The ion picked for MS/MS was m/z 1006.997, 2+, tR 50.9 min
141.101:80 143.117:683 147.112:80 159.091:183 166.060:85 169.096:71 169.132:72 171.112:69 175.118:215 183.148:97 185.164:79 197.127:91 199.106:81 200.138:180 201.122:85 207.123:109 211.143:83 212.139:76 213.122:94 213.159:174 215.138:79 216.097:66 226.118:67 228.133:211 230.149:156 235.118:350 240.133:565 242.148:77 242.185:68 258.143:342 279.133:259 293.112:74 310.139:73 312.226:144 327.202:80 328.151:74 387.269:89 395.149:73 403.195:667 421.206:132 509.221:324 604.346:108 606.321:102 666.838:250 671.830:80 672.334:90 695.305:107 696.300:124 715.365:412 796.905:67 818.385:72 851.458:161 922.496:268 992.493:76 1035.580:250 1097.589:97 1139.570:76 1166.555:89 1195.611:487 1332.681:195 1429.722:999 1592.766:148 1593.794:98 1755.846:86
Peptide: [Carbamidomethyl]-LSYYPHC[Carbamidomethyl]LASFTELVR
Assignment confidence: highly likely
Other candidates: none
Mods: carbamidomethylation on the N-terminus and carbamidomethylation on C7
Molecular formula: C92H137N23O26S
Monoisotopic mass: 2011.9826 Da
Intensity explained: 62%
Measured neutral mass: 2011.979 Da
Residues whose order the peaks leave open: S10-E13, L14-V15
Marked peaks:
* 143.117 = a1
* 171.112 = b1
* 175.118 = y1
* 185.164 = internal-LV-CO
* 207.123 = internal-PH-CO
* 213.159 = internal-LV
* 230.149 = a2
* 235.118 = internal-PH
* 240.133 = b2-H2O
* 258.143 = b2
* 387.269 = y3
* 395.149 = internal-PHC[Carbamidomethyl]
* 403.195 = b3-H2O
* 421.206 = b3
* 666.838 = y11++
* 715.365 = y12++
* 818.385 = b6
* 851.458 = y7
* 922.496 = y8
* 1035.580 = y9
* 1195.611 = y10
* 1332.681 = y11
* 1429.722 = y12
* 1755.846 = y14

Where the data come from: Sample details: material: liver. The digest was prepared with trypsin. How were the ions fragmented? By HCD.